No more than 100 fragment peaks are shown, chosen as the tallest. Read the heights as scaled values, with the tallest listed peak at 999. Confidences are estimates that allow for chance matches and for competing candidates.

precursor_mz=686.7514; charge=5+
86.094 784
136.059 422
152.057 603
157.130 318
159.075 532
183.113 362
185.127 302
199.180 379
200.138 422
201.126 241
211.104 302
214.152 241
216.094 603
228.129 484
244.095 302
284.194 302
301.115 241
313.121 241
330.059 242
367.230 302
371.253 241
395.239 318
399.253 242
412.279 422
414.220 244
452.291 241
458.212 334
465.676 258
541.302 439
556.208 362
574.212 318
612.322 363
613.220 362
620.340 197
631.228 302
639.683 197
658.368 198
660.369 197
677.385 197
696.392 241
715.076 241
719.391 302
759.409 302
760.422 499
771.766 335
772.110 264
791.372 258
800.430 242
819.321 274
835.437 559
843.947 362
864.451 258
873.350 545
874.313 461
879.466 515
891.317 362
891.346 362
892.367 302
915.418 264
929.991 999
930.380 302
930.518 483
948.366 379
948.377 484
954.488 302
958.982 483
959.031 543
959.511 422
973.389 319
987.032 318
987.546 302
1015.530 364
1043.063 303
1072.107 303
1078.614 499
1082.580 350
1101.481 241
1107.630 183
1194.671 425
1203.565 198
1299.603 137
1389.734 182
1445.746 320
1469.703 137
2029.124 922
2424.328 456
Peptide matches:
#1 [+57.0215]-DANDTGSTEVQVALLTAQINHLQGHFAEHKK 40%
Neutral mass: 3428.721 Da
Labelled peaks: 541.30 = y4, 759.41 = y6, 1445.75 = y12, 843.95 = y14++, 879.47 = y15++, 929.99 = y16++, 1043.06 = y18++, 719.39 = y19+++, 244.10 = b2, 574.21 = b5, 631.23 = b6, 819.32 = b8, 948.37 = b9, 395.24 = y3-NH3, 835.44 = y14-NH3++, 556.21 = b5-H2O, 613.22 = b6-H2O, 216.09 = a2, 301.12 = int AND, 86.09 = imm(L/I)

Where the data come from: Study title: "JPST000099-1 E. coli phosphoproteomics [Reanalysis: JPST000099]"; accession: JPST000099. Sample organism: Escherichia coli. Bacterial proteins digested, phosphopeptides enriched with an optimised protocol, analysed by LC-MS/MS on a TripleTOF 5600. Sample details: extract: phosphopeptide enrichment. The protease used was trypsin. The data come from TripleTOF 5600.